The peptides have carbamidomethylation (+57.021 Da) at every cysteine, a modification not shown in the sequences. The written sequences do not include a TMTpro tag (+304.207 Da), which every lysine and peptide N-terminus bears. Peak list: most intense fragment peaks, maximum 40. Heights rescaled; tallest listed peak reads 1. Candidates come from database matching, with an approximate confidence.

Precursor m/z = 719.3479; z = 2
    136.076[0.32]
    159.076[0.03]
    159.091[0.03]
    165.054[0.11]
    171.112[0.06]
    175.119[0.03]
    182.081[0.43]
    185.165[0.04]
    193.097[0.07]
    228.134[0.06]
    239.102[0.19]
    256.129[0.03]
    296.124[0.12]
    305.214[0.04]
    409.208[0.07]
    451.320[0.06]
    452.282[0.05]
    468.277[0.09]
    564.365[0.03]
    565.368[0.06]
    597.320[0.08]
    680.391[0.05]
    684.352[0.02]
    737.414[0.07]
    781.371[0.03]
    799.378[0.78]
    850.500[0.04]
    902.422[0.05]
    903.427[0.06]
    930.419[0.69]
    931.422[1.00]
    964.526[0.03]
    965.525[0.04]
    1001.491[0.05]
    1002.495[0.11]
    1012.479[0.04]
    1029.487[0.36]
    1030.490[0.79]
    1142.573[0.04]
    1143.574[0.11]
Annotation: b4 at 799.378, b5 at 930.419, y1 at 182.081, b6 at 1029.487, immonium Y at 136.076, y2 at 239.102, y3 at 296.124, b1 at 468.277, b2 at 597.320, y4 at 409.208, int IGG at 228.134, int IG at 171.112, a6 at 1001.491, a5 at 902.422, b7 at 1142.573, whole tag at 305.214, b4-H2O at 781.371, b3 at 684.352
Possible peptides:
* YESDMVIGGY 99%
Molecular formula: C58[13C]7H97N11[15N]2O21S
Calculated monoisotopic mass: 1436.6818 Da
Mass error: -0.4 ppm
Explained intensity: 55%
Bonds covered: 9 of 9
Protein match: Leucine-rich PPR motif-containing protein, mitochondrial (Lrpprc, Q6PB66)
Residues: 704-713
Measured neutral mass: 1436.681 Da

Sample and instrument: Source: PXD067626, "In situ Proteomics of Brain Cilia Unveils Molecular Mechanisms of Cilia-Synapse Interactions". This one is from Mus musculus. Recorded for this sample: extract: streptavidin-enriched biotinylated proteins; fraction: fraction 3. enzyme=trypsin. Peptide fragmentation: HCD.